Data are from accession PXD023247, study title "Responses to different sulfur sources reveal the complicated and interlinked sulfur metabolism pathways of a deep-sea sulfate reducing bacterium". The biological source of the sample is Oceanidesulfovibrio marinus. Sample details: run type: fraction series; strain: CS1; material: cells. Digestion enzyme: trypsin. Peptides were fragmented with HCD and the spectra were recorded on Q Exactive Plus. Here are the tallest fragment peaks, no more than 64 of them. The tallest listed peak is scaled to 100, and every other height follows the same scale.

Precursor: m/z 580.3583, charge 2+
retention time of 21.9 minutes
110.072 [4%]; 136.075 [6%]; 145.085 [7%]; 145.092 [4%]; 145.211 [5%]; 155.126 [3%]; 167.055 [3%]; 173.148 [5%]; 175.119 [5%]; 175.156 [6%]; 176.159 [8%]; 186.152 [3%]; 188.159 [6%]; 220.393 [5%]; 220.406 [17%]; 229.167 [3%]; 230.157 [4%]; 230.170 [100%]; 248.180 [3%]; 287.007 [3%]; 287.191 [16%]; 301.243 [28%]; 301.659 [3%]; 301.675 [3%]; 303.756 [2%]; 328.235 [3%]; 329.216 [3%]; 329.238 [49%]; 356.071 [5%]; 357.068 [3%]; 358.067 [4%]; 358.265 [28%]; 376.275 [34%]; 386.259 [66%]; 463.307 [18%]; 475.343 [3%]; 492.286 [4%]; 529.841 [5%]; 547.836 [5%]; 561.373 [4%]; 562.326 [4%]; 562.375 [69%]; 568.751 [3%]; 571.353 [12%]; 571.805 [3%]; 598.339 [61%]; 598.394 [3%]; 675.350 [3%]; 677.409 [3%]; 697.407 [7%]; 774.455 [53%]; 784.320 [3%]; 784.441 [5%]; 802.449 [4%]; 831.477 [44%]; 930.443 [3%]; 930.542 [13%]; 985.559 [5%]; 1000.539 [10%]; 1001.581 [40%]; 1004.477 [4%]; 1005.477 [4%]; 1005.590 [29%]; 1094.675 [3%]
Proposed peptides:
1. [TMT6plex]-VGPDVSK[TMT6plex] [0.99]
Monoisotopic mass: 1158.7014 Da
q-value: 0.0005
Identified fragments:
110.072 [4%] unassigned; 136.075 [6%] unassigned; 145.085 [7%] unassigned; 145.092 [4%] unassigned; 145.211 [5%] unassigned; 155.126 [3%] unassigned; 167.055 [3%] unassigned; 173.148 [5%] unassigned; 175.119 [5%] unassigned; 175.156 [6%] unassigned; 176.159 [8%] unassigned; 186.152 [3%] unassigned; 188.159 [6%] unassigned; 220.393 [5%] unassigned; 220.406 [17%] unassigned; 229.167 [3%] unassigned; 230.157 [4%] unassigned; 230.170 [100%] whole tag; 248.180 [3%] unassigned; 287.007 [3%] unassigned; 287.191 [16%] unassigned; 301.243 [28%] a1; 301.659 [3%] unassigned; 301.675 [3%] unassigned; 303.756 [2%] unassigned; 328.235 [3%] unassigned; 329.216 [3%] unassigned; 329.238 [49%] b1; 356.071 [5%] unassigned; 357.068 [3%] unassigned; 358.067 [4%] unassigned; 358.265 [28%] a2; 376.275 [34%] y1; 386.259 [66%] b2; 463.307 [18%] y2; 475.343 [3%] unassigned; 492.286 [4%] unassigned; 529.841 [5%] unassigned; 547.836 [5%] unassigned; 561.373 [4%] unassigned; 562.326 [4%] unassigned; 562.375 [69%] y3; 568.751 [3%] unassigned; 571.353 [12%] p-H2O^2; 571.805 [3%] unassigned; 598.339 [61%] b4; 598.394 [3%] unassigned; 675.350 [3%] unassigned; 677.409 [3%] y4; 697.407 [7%] b5; 774.455 [53%] y5; 784.320 [3%] unassigned; 784.441 [5%] b6; 802.449 [4%] unassigned; 831.477 [44%] y6; 930.443 [3%] unassigned; 930.542 [13%] unassigned; 985.559 [5%] unassigned; 1000.539 [10%] unassigned; 1001.581 [40%] unassigned; 1004.477 [4%] unassigned; 1005.477 [4%] unassigned; 1005.590 [29%] unassigned; 1094.675 [3%] unassigned